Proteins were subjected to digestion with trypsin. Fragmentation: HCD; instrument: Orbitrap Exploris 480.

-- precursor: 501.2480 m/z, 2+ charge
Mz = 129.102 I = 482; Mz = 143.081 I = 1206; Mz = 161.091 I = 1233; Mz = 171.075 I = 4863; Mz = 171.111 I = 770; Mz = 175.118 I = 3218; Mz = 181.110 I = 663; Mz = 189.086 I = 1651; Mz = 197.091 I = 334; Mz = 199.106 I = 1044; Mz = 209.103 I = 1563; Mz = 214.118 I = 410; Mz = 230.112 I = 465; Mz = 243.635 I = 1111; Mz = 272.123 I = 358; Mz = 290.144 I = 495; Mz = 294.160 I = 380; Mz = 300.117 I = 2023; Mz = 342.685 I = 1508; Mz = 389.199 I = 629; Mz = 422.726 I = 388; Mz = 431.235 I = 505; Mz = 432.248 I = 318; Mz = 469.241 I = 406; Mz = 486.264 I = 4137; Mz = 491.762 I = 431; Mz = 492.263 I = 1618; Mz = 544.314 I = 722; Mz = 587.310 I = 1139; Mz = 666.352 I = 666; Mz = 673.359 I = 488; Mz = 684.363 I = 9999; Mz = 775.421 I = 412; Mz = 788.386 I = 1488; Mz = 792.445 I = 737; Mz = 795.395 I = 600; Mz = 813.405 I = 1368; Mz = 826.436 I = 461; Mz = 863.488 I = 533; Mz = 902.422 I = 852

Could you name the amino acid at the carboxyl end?
Arginine, i.e. R.

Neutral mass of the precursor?
The calculation (m/z − 1.00728) × 2 returns 1000.481 Da.

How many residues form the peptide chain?
Residues: 9.

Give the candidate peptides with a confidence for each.
STEPTPVDR
Confidence: 0.99

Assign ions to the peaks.
161.091 -> a2 | 171.075 -> b2-H2O | 171.111 -> int. PT-CO | 175.118 -> y1 | 189.086 -> b2 | 199.106 -> int. PT | 243.635 -> y4 2+ | 290.144 -> y2 | 294.160 -> y5 2+ | 300.117 -> b3-H2O | 342.685 -> y6 2+ | 469.241 -> y4-NH3 | 486.264 -> y4 | 587.310 -> y5 | 666.352 -> y6-H2O | 684.363 -> y6 | 795.395 -> y7-H2O | 813.405 -> y7

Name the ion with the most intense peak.
m/z 684.363 represents y6, namely the last 6 residues (PTPVDR), charge 1+.

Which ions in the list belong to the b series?
b2.

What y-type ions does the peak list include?
y1, y2, y4, y5, y6 and y7.